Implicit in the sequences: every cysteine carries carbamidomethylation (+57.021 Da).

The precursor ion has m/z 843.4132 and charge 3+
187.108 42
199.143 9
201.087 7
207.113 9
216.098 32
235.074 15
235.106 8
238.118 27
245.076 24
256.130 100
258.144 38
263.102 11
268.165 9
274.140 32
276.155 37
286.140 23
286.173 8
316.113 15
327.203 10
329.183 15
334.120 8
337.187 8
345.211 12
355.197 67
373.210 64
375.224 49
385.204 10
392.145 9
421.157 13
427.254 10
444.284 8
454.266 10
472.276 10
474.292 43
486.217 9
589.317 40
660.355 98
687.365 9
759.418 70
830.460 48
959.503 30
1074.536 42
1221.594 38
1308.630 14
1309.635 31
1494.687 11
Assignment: VSSVVSQLSM(+15.99)WSFDEAVADVVEK
Conf.: 99%
Alternative assignments: none in contention
Mods: oxidation on M10 | Molecular formula: C111H174N26O39S | Monoisotopic mass: 2527.2152 Da | Error: +1.0 ppm | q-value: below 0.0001 | Residues the ladder does not order: V1-S2, S6-Q7, L8-W11, E22-K23
Assignments: [(276.155, "y2"), (375.224, "y3"), (474.292, "y4"), (589.317, "y5"), (660.355, "y6"), (759.418, "y7"), (830.460, "y8"), (959.503, "y9"), (1074.536, "y10"), (1221.594, "y11"), (1308.630, "y12"), (187.108, "b2"), (274.140, "b3"), (373.210, "b4"), (472.276, "b5"), (687.365, "b7"), (258.144, "y2-H2O"), (256.130, "b3-H2O"), (355.197, "b4-H2O"), (454.266, "b5-H2O"), (345.211, "a4"), (444.284, "a5"), (199.143, "internal VV"), (201.087, "internal EA"), (207.113, "internal SF-CO"), (216.098, "internal SQ"), (235.074, "internal SM(+15.99)"), (235.106, "internal SF"), (245.076, "internal DE"), (263.102, "internal FD"), (286.140, "internal VAD"), (316.113, "internal DEA"), (329.183, "internal SQL"), (334.120, "internal M(+15.99)W"), (385.204, "internal VADV"), (392.145, "internal FDE")]

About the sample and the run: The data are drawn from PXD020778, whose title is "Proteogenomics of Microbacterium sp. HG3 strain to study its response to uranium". organism=Microbacterium sp. Sample details: strain: HG3. The protein sample was treated with trypsin for digestion. Analysis was carried out on Q Exactive HF.